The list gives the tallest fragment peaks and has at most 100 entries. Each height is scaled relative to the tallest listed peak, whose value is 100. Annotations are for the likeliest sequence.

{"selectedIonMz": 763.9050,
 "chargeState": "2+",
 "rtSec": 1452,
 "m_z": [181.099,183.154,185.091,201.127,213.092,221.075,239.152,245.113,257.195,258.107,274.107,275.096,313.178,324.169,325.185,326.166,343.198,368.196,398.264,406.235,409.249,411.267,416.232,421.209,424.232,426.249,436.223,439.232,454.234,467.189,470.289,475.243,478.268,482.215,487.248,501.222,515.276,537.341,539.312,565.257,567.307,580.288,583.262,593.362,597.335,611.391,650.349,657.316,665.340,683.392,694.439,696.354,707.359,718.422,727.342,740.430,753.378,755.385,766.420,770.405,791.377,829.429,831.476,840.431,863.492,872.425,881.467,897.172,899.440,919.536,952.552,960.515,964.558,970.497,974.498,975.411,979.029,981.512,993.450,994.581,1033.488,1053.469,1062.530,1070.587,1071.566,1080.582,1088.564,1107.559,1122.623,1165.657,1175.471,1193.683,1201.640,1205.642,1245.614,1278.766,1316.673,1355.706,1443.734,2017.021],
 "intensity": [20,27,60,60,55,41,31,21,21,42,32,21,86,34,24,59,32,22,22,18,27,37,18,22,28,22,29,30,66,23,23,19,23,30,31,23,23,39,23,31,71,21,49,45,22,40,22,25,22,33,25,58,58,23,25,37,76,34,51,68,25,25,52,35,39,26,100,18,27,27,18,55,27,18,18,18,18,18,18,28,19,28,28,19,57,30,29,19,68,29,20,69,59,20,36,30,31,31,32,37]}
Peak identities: {"221.075": "y2 +SD", "416.232": "y8^2", "960.515": "y9 +E", "1088.564": "y10 +Q", "1201.640": "y11 +L", "1316.673": "y12 +D", "707.359": "y13^2 +P", "326.166": "b3 +LPD", "567.307": "b5 +LQ", "696.354": "b6 +E", "753.378": "b7 +G", "881.467": "b8 +K", "1122.623": "b10 +IQ", "597.335": "b11^2 +A", "755.385": "parent-NH3^2"}
Leading candidate: LPDLQEGKIQAISD
P(correct): 0.99
Mods: none | Elemental formula: C66H111N17O24 | Monoisotopic mass: 1525.7988 Da | Bonds covered: 11 of 13 | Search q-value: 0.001 | Measured neutral mass: 1525.795 Da | Order not shown by the fragments: I9-Q10, S13-D14

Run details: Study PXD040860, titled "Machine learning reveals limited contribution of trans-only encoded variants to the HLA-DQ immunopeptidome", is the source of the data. Sample species: Homo sapiens. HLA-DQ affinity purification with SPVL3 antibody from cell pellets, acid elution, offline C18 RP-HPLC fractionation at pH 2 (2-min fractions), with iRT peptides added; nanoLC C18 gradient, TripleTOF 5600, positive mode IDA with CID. Recorded for this sample: run type: fraction series; strain: IHW09043; material: HLA-homozygous B lymphoblastoid cells; medium: RPMI with 15% fetal bovine serum and sodium pyruvate; extract: HLA-DQ-bound peptides (SPVL3 antibody affinity eluate); fraction: RP-HPLC fraction 20. Prep note: protease digestion skipped. The instrument in this experiment was TripleTOF 5600.